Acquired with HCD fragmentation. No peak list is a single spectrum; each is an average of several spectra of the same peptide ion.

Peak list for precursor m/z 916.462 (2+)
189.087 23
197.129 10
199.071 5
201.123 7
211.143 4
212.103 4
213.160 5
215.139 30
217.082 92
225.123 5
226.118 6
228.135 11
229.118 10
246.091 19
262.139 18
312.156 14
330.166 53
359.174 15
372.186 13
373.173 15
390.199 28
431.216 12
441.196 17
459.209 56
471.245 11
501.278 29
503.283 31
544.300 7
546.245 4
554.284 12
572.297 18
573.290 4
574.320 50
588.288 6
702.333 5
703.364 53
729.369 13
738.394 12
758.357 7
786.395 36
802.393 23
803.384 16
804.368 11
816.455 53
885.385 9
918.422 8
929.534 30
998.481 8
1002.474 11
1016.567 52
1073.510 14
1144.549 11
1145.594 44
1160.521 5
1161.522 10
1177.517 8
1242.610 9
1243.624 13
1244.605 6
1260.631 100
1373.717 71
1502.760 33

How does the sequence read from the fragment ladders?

Since the precursor at m/z 916.462 has charge 2+, its neutral mass is 1830.909 Da.

The y series is read from the C-terminus and starts from water plus a proton (19.018):
y2 262.139: +243.121 = possibly D + K, or R + S
y3 390.199: +128.060 = Q
y4 503.283: +113.084 = L/I
y5 574.320: +71.037 = A
y6 703.364: +129.044 = E
y7 816.455: +113.091 = L/I
y8 929.534: +113.079 = L/I
y9 1016.567: +87.033 = S
y11 1260.631: +244.064 = possibly D + E
y12 1373.717: +113.086 = L/I
y13 1502.760: +129.043 = E
MH+ minus the last y ion: 329.16 = an open gap

b fragments, read from the N-terminus, starting with one proton (1.007):
b2 217.082: +216.075 = possibly C + L/I, or D + T, or E + S
b3 330.166: +113.084 = L/I
b4 459.209: +129.043 = E
b5 572.297: +113.088 = L/I

Putting the steps together: [gap 216.075]LEL[gap 244.064]SLLEALQ[gap 243.121]. This is not a full sequence. I and L are not distinguished.

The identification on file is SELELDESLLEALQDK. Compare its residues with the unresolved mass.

- SE: calculated 216.075, observed 216.075
- DE: calculated 244.070, observed 244.064
- DK: calculated 243.122, observed 243.121
Whole peptide: calculated 1830.910 Da, measured 1830.909.

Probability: 99%
Fragment assignments:
262.139	y2
390.199	y3
503.283	y4
574.320	y5
703.364	y6
816.455	y7
929.534	y8
1016.567	y9
1260.631	y11
1373.717	y12
1502.760	y13
217.082	b2
330.166	b3
459.209	b4
572.297	b5
372.186	y3-H2O
373.173	y3-NH3
199.071	b2-H2O
312.156	b3-H2O
441.196	b4-H2O
554.284	b5-H2O
885.385	b8-H2O
189.087	a2
431.216	a4
544.300	a5
201.123	int. SL
229.118	int. LD
471.245	int. LELD